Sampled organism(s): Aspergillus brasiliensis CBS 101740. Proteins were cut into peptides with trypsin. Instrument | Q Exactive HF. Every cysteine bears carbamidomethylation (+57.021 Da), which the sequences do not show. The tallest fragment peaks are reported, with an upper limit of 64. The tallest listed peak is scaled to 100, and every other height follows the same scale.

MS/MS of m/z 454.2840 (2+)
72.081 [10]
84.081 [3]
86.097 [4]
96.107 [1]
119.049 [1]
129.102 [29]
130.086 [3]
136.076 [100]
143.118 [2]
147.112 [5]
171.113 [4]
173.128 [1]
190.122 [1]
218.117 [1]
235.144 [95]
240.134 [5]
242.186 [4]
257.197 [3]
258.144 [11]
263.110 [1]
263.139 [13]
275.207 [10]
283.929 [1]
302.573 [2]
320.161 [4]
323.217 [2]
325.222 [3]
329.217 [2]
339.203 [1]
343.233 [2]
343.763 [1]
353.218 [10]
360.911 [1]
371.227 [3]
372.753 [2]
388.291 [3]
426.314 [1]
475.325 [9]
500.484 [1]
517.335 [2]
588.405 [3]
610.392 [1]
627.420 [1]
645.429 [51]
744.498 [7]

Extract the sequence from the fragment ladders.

The precursor is at m/z 454.2840, its charge is 2+, and its neutral mass is 906.553 Da.

We read the y series from the C-terminus, starting from water plus a proton (19.018):
y1 147.112: +128.094 = K
y2 275.207: +128.095 = K
y3 388.291: +113.084 = L/I
y4 475.325: +87.034 = S
y5 588.405: +113.080 = L/I
y6 645.429: +57.024 = G
y7 744.498: +99.069 = V
From the final y ion to the whole peptide (MH+): 163.06 = Y

Series: b; read from: N-terminus; start: a proton (1.007):
b2 263.139: +262.132 = a gap (could be V + Y, in either order)
b3 320.161: +57.022 = G

The matching peptide is YVGISLKK; 906.554 Da is its calculated mass. The steps do not tell L from I, so the letters chosen there are not shown by the ladders.

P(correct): 99%
Peak labels: 147.112 [y(1)]; 275.207 [y(2)]; 388.291 [y(3)]; 475.325 [y(4)]; 588.405 [y(5)]; 645.429 [y(6)]; 323.217 [y(6)(2+)]; 744.498 [y(7)]; 372.753 [y(7)(2+)]; 263.139 [b(2)]; 320.161 [b(3)]; 129.102 [y(1)-H2O]; 130.086 [y(1)-NH3]; 257.197 [y(2)-H2O]; 627.420 [y(6)-H2O]; 235.144 [a(2)]; 143.118 [GI-CO internal]; 171.113 [GI internal]; 240.134 [GIS-H2O internal]; 242.186 [LK internal]; 258.144 [GIS internal]; 329.217 [SLK internal]; 371.227 [GISL internal]; 72.081 [immonium V]; 84.081 [immonium K-NH3]; 86.097 [immonium L/I]; 136.076 [immonium Y]